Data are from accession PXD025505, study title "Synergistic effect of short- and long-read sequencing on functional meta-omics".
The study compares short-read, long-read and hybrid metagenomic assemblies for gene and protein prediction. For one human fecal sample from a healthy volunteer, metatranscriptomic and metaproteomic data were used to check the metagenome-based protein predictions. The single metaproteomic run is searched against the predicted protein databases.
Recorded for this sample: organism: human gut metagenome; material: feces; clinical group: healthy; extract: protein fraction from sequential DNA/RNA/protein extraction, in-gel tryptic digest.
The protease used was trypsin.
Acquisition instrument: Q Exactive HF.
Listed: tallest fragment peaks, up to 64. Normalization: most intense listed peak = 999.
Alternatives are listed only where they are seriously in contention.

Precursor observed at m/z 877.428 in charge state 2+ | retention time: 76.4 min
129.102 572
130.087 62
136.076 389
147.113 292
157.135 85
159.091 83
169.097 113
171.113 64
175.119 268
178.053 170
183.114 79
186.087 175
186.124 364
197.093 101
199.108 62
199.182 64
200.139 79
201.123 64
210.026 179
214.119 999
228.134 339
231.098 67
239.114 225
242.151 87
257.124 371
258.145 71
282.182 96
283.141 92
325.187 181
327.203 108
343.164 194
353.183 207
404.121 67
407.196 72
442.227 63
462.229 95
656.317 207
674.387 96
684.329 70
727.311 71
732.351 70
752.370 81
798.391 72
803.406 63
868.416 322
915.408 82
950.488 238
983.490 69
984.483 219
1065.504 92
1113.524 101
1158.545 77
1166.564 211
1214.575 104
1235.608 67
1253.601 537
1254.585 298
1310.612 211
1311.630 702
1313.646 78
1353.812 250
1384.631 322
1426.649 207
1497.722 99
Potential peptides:
1) QGALMSTDFELVSEAR (99%)
Mods: none; Chemical formula: C74H120N20O27S; Calculated mass: 1752.8352 Da; Explained intensity: 29%; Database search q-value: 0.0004; Neutral mass: 1752.841 Da; Stretches of unproven order: Q1-G2, F9-E10, L11-V12, S13-A15
Annotation:
175.119	y1
186.087	b2
239.114	b3-H2O
242.151	internal GAL
257.124	b3
353.183	b4-NH3
462.229	y4
674.387	y6
868.416	precursor-H2O++
950.488	y8
1065.504	y9
1166.564	y10
1235.608	y11-H2O
1253.601	y11
1384.631	y12
1497.722	y13
Probably co-isolated: VNLDPTESVNYLMEK, charge 2, m/z 876.43; its peaks: y1 147.113, b2 214.119, b3 327.203, y3 407.196, b4 442.227, y8 983.490